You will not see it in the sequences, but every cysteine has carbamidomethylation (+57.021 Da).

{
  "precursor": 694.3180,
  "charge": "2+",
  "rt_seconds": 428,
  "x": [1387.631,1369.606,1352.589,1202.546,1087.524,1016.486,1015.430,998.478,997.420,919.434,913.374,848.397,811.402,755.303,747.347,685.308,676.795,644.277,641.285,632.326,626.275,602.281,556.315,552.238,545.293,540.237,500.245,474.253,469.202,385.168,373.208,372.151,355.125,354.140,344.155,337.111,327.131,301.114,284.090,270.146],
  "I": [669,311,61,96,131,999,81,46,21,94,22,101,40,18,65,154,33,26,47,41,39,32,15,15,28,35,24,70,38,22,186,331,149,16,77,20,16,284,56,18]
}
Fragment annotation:
373.21  y3
474.25  y4
545.29  y5
632.33  y6
747.35  y7
848.40  y8
919.43  y9
1016.49  y10
1087.52  y11
1202.55  y12
301.11  b3
372.15  b4
469.20  b5
540.24  b6
641.29  b7
1015.43  b11
998.48  y10-H2O
284.09  b3-NH3
354.14  b4-H2O
355.13  b4-NH3
997.42  b11-H2O
344.16  a4
685.31  prec-H2O++
1387.63  prec
270.15  internal PAT
385.17  internal PATD
Suggested sequence: GQDAPATDSATPEK
Estimated confidence: 0.99
Mods: none
Chemical formula: C56H90N16O25
Explained intensity: 85%
Cleavages seen: 10 of 13
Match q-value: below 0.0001
From protein: Uncharacterized protein (Amuc_1704, B2UMG6)
Species: Akkermansia muciniphila
Residues whose order the peaks leave open: G1-Q2, P12-K14

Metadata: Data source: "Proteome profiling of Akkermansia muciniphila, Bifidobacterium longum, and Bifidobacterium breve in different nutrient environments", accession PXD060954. Origin (species): Akkermansia muciniphila ATCC BAA-835. Recorded for this sample: strain: ATCC BAA-835; treatment: monoculture; medium: BHI base medium; material: cell pellet; time: 24 h. Peptides were generated by digestion with trypsin. MS used: timsTOF Pro.